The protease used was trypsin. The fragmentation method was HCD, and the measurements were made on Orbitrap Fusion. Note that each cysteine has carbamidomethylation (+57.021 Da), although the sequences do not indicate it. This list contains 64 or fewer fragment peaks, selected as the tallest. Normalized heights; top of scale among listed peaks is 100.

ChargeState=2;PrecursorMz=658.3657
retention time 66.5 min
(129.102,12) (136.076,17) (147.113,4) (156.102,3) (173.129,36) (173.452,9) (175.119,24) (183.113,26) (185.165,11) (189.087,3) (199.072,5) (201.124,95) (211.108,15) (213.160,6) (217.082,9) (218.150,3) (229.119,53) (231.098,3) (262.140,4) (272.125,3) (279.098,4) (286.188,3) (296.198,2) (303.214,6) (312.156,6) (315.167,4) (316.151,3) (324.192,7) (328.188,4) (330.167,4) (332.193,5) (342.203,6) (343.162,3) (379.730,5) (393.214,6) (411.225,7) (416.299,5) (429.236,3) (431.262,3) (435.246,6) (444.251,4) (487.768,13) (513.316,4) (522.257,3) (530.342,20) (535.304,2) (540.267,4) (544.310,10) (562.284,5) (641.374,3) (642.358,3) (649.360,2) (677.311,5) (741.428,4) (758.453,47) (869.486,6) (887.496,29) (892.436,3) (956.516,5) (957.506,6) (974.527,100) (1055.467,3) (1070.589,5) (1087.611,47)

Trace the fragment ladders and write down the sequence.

Neutral mass 1314.717 Da (precursor m/z 658.3657, 2+).

Reading the y ions from the C-terminus, with water plus a proton (19.018) as the start:
y1 175.119: +156.101 = R
y2 303.214: +128.095 = K
y3 416.299: +113.085 = L/I
y4 530.342: +114.043 = N
y6 758.453: +228.111 = a gap that may be D + L/I, or E + V, or M + P (this step gives no order)
y7 887.496: +129.043 = E
y8 974.527: +87.031 = S
y9 1087.611: +113.084 = L/I
Step from the final y ion to the whole peptide (MH+): 228.11 = a gap that may be D + L/I, or E + V, or M + P (this step gives no order)

b series read N-terminus first; origin at a proton (1.007):
b2 229.119: +228.112 = a gap that may be D + L/I, or E + V, or M + P (this step gives no order)
b3 342.203: +113.084 = L/I
b4 429.236: +87.033 = S

Together the steps give {228.112}LSE{228.111}NLKR, with each open stretch written as its mass. Mass does not tell L from I, so L stands for either.

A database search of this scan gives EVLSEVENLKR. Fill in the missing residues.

228.112: EV, 228.111 by calculation
228.111: VE, 228.111 by calculation
Peptide mass: 1314.714 Da (calculated).

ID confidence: very high, 99%
Assignments: y1 at 175.119 | y2 at 303.214 | y3 at 416.299 | y4 at 530.342 | y6 at 758.453 | y6²⁺ at 379.730 | y7 at 887.496 | y7²⁺ at 444.251 | y8 at 974.527 | y8²⁺ at 487.768 | y9 at 1087.611 | y9²⁺ at 544.310 | b2 at 229.119 | b3 at 342.203 | b4 at 429.236 | y2-NH3 at 286.188 | y4-NH3 at 513.316 | y5-H2O at 641.374 | y5-NH3 at 642.358 | y6-NH3 at 741.428 | y7-H2O at 869.486 | y7-H2O²⁺ at 435.246 | y8-H2O at 956.516 | y8-NH3 at 957.506 | y9-NH3 at 1070.589 | y9-H2O²⁺ at 535.304 | b2-H2O at 211.108 | b3-H2O at 324.192 | b4-H2O at 411.225 | b5-H2O at 540.267 | a2 at 201.124 | p-H2O²⁺ at 649.360 | int. VL-CO at 185.165 | int. SE-CO at 189.087 | int. SE-H2O at 199.072 | int. VL at 213.160 | int. SE at 217.082 | int. LSE-H2O at 312.156 | int. SEV at 316.151 | int. LSE at 330.167 | int. VEN at 343.162